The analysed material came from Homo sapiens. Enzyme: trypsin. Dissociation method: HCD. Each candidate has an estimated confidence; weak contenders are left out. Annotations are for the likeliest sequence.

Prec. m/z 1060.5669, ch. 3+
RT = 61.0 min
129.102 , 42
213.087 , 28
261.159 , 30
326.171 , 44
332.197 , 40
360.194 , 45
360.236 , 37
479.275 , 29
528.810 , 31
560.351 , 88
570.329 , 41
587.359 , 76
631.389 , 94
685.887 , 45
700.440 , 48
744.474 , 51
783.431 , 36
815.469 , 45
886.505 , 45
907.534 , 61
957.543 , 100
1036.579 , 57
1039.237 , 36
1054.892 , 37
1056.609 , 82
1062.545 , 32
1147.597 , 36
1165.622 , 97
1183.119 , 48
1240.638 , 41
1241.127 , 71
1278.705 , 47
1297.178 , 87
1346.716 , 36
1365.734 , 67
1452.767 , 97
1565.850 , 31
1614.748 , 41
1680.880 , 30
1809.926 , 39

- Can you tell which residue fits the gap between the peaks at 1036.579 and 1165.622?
  The distance between the peaks is 129.043, which fits the residue mass of glutamate (E), 129.043.

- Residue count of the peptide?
  Residue count: 29.

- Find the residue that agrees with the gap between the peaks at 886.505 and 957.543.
  Taking the difference yields 71.038, in agreement with alanine (A), residue mass 71.037.

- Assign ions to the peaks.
  360.24: y3; 560.35: y5; 631.39: y6; 744.47: y7; 907.53: y8; 1036.58: y9; 1165.62: y10; 1278.71: y11; 1365.73: y12; 1452.77: y13; 1565.85: y14; 783.43: y14++; 1680.88: y15; 1809.93: y16; 1062.55: y19++; 1147.60: y21++; 1183.12: y22++; 1240.64: y23++; 1297.18: y24++; 1346.72: y25++; 587.36: b5; 700.44: b6; 815.47: b7; 886.51: b8; 957.54: b9; 479.28: b9++; 1056.61: b10; 528.81: b10++; 685.89: b13++; 129.10: y1-H2O; 570.33: b5-NH3; 1039.24: p-CH4SO+++; 1054.89: p-NH3+++; 360.19: internal VM(ox)L

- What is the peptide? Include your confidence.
  KVM(ox)LVIDAAVTNVEDLSSLEEYLASLGRK
Estimated confidence: near certain

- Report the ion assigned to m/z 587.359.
  For m/z 587.359, the assignment is b5: the first 5 residues (KVMLV), charge 1+.

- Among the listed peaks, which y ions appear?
  y3, y5, y6, y7, y8, y9, y10, y11, y12, y13, y14, y15, y16, y19, y21, y22, y23, y24 and y25.

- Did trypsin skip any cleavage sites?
  Uncut after K1 and R28; total 2.

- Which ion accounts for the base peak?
  The ion b9 accounts for m/z 957.543: the first 9 residues (KVMLVIDAA), charge 1+.